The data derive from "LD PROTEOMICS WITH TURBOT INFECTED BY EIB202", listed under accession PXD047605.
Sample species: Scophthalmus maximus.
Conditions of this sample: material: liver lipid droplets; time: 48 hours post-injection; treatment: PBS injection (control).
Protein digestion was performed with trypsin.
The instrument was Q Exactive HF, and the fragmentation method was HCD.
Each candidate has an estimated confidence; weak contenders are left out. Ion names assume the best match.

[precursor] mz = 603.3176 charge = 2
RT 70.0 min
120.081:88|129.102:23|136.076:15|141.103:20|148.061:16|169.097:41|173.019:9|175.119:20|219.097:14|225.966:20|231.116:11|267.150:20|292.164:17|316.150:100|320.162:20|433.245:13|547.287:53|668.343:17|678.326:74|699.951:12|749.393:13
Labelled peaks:
| m/z | ion |
|---|---|
| 148.061 | y_1 +E |
| 219.097 | y_2 +A |
| 316.150 | y_3 +P |
| 320.162 | b_2 +(cam)-VY |
| 433.245 | b_3 +L |
| 547.287 | b_4 +N |
| 678.326 | b_5 +M |
| 129.102 | a_1 |
| 292.164 | a_2 |
| 141.103 | internal PA-CO |
| 169.097 | internal PA |
| 231.116 | internal MV |
| 136.076 | imm. Y |
Likeliest peptide: (cam)-VYLNMVLPAE, fair, 75%; something else, speculative, 25%